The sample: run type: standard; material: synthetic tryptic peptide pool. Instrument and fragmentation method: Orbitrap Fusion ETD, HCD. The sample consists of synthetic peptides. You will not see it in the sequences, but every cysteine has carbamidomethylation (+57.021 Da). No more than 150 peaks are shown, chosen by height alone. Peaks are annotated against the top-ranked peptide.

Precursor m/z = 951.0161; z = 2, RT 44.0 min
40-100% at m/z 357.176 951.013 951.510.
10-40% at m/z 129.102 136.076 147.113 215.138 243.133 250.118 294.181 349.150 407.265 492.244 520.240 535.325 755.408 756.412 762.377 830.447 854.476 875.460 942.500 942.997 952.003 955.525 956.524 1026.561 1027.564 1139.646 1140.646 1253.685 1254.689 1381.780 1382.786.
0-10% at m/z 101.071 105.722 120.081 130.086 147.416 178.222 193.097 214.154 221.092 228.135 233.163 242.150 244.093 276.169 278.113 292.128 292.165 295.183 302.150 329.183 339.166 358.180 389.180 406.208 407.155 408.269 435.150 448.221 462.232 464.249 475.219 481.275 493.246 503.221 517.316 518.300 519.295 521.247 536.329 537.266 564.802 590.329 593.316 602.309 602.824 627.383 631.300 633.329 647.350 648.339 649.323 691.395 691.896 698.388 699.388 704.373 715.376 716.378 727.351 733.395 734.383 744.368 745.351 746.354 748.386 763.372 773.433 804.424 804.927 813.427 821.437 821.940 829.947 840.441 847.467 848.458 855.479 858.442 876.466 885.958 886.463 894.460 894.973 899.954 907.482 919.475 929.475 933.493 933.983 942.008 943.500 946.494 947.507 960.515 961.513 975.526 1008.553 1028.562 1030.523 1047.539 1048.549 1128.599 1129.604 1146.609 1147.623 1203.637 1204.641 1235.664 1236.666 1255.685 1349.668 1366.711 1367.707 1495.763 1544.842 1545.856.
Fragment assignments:
ion	m/z
y1	147.113
y2	294.181
y3	407.265
y4	535.325
y5	698.388
y6	755.408
y7	854.476
y8	955.525
y9	1026.561
y10	1139.646
y11	1253.685
y12	1381.780
y12++	691.395
y13	1544.842
y14++	829.947
y15++	894.460
b2	243.133
b3	357.176
b4	520.240
b5	648.339
b6	762.377
b7	875.460
b8	946.494
b9	1047.539
b10	1146.609
b11	1203.637
b12	1366.711
b14++	804.424
y1-H2O	129.102
y1-NH3	130.086
y2-H2O	276.169
y4-H2O	517.316
y4-NH3	518.300
y9-H2O	1008.553
y11-NH3	1236.666
y14-NH3++	821.437
y15-NH3++	885.958
b3-H2O	339.166
b6-H2O	744.368
b6-NH3	745.351
b7-NH3	858.442
b8-NH3	929.475
b9-NH3	1030.523
b10-H2O	1128.599
b10-H2O++	564.802
b11-H2O++	593.316
b12-NH3	1349.668
a2	215.138
a3	329.183
a4	492.244
a6	734.383
a7	847.467
prec-H2O++	942.008
prec-NH3++	942.500
prec++	951.013
int(GY-CO)	193.097
int(QL-CO)	214.154
int(GY)	221.092
int(NL)	228.135
int(QL)	242.150
int(EN)	244.093
int(NY-CO)	250.118
int(NY)	278.113
int(YQ)	292.128
int(YK)	292.165
int(GYQ)	349.150
int(NYK)	406.208
int(ENY)	407.155
int(VGYQ)	448.221
int(GYQL)	462.232
int(YKNL)	519.295
Q immonium	101.071
F immonium	120.081
Y immonium	136.076
y2 isotope	295.183
b3 isotope	358.180
y3 isotope	408.269
a4 isotope	493.246
b4 isotope	521.247
y4 isotope	536.329
y12++ isotope	691.896
y5 isotope	699.388
b6-NH3 isotope	746.354
y6 isotope	756.412
b6 isotope	763.372
b14++ isotope	804.927
y14-NH3++ isotope	821.940
y14++ isotope	830.447
a7 isotope	848.458
y7 isotope	855.479
b7 isotope	876.466
y15-NH3++ isotope	886.463
y15++ isotope	894.973
prec-NH3++ isotope	942.997
prec-NH3++ 2nd isotope	943.500
b8 isotope	947.507
prec++ isotope	951.510
prec++ 2nd isotope	952.003
y8 isotope	956.524
y9 isotope	1027.564
y9 2nd isotope	1028.562
b9 isotope	1048.549
b10-H2O isotope	1129.604
y10 isotope	1140.646
b10 isotope	1147.623
b11 isotope	1204.641
y11 isotope	1254.689
y11 2nd isotope	1255.685
b12 isotope	1367.707
y12 isotope	1382.786
y13 isotope	1545.856
Best hit: LENYKNLATVGYQLFK
Chance of being right: 99%
Other contenders: n/a
Modifications: none
Formula: C89H137N21O25
Calculated mass: 1900.0094 Da
Precursor mass error: +4.3 ppm
Backbone bonds with an ion: 15 of 15
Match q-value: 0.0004
Precursor neutral mass: 1900.018 Da